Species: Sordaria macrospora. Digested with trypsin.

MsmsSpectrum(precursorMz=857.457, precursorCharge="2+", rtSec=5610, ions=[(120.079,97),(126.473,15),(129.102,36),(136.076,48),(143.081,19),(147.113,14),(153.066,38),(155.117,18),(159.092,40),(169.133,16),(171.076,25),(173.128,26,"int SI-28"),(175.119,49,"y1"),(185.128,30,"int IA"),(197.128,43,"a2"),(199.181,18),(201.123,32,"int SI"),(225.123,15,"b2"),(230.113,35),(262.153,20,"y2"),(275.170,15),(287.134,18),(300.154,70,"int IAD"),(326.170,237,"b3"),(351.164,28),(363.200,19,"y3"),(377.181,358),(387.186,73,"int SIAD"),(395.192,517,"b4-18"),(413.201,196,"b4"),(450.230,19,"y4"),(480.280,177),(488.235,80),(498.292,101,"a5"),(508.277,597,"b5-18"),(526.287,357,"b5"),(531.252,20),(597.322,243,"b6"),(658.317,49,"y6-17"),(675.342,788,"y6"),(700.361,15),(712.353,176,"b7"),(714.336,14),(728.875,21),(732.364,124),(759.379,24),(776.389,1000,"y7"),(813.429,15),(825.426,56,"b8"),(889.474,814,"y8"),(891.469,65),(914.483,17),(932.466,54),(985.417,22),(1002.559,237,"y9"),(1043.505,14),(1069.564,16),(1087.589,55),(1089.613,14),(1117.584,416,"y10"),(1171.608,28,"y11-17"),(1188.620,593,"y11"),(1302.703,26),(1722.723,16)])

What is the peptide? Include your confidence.
[Gln->pyro-Glu]-QITSIADIITPQSTSR
Assignment confidence: confident

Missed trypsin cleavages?
None present.

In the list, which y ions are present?
y1, y2, y3, y4, y6, y7, y8, y9, y10 and y11.

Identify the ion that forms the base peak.
The identity of the m/z 776.389 peak is y7: the last 7 residues (TPQSTSR), charge 1+.

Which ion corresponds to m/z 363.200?
The ion at m/z 363.200 is y3, corresponding to the last 3 residues (TSR), charge 1+.